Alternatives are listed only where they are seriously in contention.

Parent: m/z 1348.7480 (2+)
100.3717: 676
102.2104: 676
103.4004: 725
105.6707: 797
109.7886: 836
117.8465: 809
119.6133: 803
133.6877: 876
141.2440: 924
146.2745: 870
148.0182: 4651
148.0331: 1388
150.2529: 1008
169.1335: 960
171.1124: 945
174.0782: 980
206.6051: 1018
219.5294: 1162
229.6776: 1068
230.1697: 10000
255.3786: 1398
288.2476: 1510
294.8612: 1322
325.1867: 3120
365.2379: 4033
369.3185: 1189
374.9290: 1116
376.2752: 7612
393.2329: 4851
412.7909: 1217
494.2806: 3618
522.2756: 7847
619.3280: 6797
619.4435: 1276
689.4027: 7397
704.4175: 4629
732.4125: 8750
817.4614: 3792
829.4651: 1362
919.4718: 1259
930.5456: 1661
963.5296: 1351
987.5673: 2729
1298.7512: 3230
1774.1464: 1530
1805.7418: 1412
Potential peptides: {"[TMT6plex]-YEPIPVQNVEPTLGIGAPTDK[TMT6plex]": "high, 99%"}
Modifications: a TMT 6/10/11-plex tag on the N-terminus and a TMT 6/10/11-plex tag on K21; Formula: C117[13C]8H200N26[15N]2O37; Theoretical neutral mass: 2695.4838 Da; Explained intensity: 70%; Bond coverage: 11 of 20; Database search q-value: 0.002; Residues whose order the peaks leave open: V6-E10, P11-L13, G16-A17, P18-D20
Fragment assignments: {"376.2752": "y1", "689.4027": "y4", "817.4614": "y6", "930.5456": "y7", "987.5673": "y8", "1298.7512": "y11", "393.2329": "b1", "522.2756": "b2", "619.3280": "b3", "732.4125": "b4", "829.4651": "b5", "365.2379": "a1", "494.2806": "a2", "704.4175": "a4", "171.1124": "internal-LG", "325.1867": "internal-PVQ", "230.1697": "cleaved tag"}

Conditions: The digesting enzyme was trypsin. The experiment used Orbitrap Fusion Lumos as its mass spectrometer.